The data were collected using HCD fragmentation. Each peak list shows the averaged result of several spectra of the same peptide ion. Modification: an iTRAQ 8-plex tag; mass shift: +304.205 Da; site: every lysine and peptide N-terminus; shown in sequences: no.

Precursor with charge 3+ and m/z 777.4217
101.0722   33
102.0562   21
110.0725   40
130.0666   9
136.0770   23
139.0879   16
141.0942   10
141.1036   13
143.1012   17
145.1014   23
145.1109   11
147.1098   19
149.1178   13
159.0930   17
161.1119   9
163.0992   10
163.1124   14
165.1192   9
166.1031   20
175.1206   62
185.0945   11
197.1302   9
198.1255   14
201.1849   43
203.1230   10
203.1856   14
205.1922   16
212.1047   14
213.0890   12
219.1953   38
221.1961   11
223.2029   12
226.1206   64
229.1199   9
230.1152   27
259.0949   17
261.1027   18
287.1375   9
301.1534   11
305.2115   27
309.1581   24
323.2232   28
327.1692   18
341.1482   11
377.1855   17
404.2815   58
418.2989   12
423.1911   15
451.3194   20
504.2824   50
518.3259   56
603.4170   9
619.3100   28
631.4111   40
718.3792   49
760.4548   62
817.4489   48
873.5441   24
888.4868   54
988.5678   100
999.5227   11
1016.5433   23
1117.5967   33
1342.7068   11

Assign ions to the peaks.
y1 +R (175.1206), y4 +TVE (504.2824), y5 +D (619.3100), y6 +V (718.3792), y7 +V (817.4489), y8 +A (888.4868), y9 +Q (1016.5433), y10 +T (1117.5967), y12 +PQ (1342.7068), b1 +V (404.2815), b2 +N (518.3259), b3 +I (631.4111), b4 +E (760.4548), b5 +I (873.5441), b6 +D (988.5678), y2-17 (287.1375), y5-18(2+) (301.1534), y9-17 (999.5227), a3 (603.4170), internal DP-28 (185.0945), internal PQ-28 (198.1255), internal QT-18 (212.1047), internal DP (213.0890), internal PQ (226.1206), internal ID (229.1199), internal QT (230.1152), internal PQT-18 (309.1581), internal PQT (327.1692), internal DPQ (341.1482), immonium Q (101.0722), immonium E (102.0562), intact tag (305.2115)

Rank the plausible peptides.
VNIEIDPQTQAVVDTVER, firm